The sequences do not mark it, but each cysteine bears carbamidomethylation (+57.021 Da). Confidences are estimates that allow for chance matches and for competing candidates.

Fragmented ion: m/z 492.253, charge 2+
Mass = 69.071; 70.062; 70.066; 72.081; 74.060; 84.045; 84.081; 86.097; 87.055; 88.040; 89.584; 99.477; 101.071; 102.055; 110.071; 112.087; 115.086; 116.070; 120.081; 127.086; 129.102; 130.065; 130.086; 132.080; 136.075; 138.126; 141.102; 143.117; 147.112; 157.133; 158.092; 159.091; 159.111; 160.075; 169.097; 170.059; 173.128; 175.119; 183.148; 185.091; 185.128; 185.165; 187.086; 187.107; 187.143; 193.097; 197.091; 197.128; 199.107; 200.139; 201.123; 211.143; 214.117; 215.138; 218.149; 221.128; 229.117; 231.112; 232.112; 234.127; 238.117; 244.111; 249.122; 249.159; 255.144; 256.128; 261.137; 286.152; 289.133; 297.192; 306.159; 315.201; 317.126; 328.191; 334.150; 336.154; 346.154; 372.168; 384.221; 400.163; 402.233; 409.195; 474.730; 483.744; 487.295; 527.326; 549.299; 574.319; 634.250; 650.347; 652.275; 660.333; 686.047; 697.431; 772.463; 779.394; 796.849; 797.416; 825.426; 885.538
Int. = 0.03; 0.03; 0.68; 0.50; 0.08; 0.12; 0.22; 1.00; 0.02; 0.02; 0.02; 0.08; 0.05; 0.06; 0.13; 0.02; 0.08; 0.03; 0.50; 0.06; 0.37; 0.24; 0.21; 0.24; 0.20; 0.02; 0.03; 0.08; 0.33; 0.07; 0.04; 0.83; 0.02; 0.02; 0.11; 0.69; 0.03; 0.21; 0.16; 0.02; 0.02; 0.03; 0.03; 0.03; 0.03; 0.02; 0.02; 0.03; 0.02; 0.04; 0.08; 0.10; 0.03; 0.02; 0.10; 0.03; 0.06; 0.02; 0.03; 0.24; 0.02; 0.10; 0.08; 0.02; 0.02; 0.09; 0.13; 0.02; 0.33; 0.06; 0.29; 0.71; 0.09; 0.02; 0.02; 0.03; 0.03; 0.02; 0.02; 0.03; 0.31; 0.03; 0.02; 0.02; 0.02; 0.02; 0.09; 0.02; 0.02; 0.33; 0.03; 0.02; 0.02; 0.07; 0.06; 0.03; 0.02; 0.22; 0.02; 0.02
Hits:
#1 WFTFSPAK, probability 0.99
Modified residues: none
Calculated mass: 982.4913 Da
Explained intensity: 46%
Bond coverage: 7 of 7
From protein: UTP-monosaccharide-1-phosphate uridylyltransferase (PHATRDRAFT_23639, B7GCG1)
Protein positions: 521-528
Peak assignments: immonium P = 70.066, immonium T = 74.060, immonium K-NH3 = 84.081, immonium F = 120.081, y1-H2O = 129.102, y1-NH3 = 130.086, y1 = 147.112, immonium W = 159.091, y2-H2O = 200.139, y2-NH3 = 201.123, y2 = 218.149, int. SPA-H2O = 238.117, int. SPA = 256.128, y3-H2O = 297.192, a2 = 306.159, y3 = 315.201, b2 = 334.150, int. TFS = 336.154, y4-H2O = 384.221, y4 = 402.233, y5 = 549.299, y6 = 650.347, y7 = 797.416

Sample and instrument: The sample was sourced from Phaeodactylum tricornutum. Experimental condition: material: cells. Digestion of the proteins employed trypsin. Acquisition instrument: Q Exactive Plus.